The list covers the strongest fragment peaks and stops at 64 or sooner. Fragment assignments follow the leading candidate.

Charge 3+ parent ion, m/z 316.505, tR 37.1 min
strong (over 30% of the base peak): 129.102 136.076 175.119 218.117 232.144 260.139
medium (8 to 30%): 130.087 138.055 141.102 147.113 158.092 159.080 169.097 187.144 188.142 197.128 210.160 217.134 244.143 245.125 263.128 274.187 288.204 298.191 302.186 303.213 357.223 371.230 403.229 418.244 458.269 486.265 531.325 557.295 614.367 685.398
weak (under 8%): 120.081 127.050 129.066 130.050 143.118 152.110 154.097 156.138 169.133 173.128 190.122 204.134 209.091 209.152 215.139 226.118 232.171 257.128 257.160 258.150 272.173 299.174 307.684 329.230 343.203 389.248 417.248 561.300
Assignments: {"129.102": "y1-H2O", "130.087": "y1-NH3", "147.113": "y1", "152.110": "y2 2+", "257.160": "y4-H2O 2+", "303.213": "y2", "418.244": "y3", "531.325": "y4", "685.398": "y6-CH4SO"}
Leading candidate: TPAM(+15.99)IDRK
Reliability: 50%
Runners-up: none
Precursor neutral mass: 946.493 Da

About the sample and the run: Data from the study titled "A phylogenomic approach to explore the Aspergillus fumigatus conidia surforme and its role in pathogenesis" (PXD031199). Experimental condition: material: conidial surface peptides (trypsin shaving); medium: potato dextrose agar. The protease used was trypsin. Recorded on Q Exactive HF.